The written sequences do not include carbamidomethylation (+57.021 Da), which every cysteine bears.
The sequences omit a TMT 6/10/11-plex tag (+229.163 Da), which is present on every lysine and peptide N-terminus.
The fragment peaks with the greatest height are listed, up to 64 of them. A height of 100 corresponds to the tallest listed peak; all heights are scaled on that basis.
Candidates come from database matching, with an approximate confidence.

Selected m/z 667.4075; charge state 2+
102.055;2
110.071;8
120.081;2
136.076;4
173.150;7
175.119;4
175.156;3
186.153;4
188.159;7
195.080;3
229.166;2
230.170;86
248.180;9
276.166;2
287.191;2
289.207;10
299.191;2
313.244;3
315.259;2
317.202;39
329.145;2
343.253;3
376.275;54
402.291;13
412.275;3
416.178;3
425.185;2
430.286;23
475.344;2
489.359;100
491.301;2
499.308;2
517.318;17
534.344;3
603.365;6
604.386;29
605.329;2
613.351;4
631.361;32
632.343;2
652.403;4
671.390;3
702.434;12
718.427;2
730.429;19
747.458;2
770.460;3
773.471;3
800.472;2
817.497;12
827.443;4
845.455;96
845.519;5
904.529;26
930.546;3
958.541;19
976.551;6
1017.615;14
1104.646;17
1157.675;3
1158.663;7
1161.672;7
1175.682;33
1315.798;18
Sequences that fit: {"SLSNVDIK": "99%"}
Modified residues: only the fixed ones; Mass error: -1.1 ppm; Explained intensity: 76%; Cleavages seen: 7 of 7; Species: Staphylococcus aureus; Neutral mass: 1332.800 Da; Residues whose order the peaks leave open: none
Matched peaks:
y1+	376.275
y2+	489.359
y3+	604.386
y5+	817.497
y6+	904.529
y7+	1017.615
b1+	317.202
b2+	430.286
b3+	517.318
b4+	631.361
b5+	730.429
b6+	845.455
b7+	958.541
y5-NH3+	800.472
b2-H2O+	412.275
b3-H2O+	499.308
b4-H2O+	613.351
b6-H2O+	827.443
a1+	289.207
a2+	402.291
a4+	603.365
a5+	702.434
a7+	930.546
internal-NVD	329.145
internal-SNVD	416.178
intact tag	230.170

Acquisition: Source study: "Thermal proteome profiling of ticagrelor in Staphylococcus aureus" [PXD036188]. Sample species: Staphylococcus aureus. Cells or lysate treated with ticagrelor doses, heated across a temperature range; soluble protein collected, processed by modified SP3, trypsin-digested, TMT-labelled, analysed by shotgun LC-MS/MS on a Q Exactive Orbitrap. Recorded for this sample: tmt mix: ticagrelor doses and temperatures (2D thermal proteome profiling). Protein digestion was performed with trypsin. Source instrument: Q Exactive.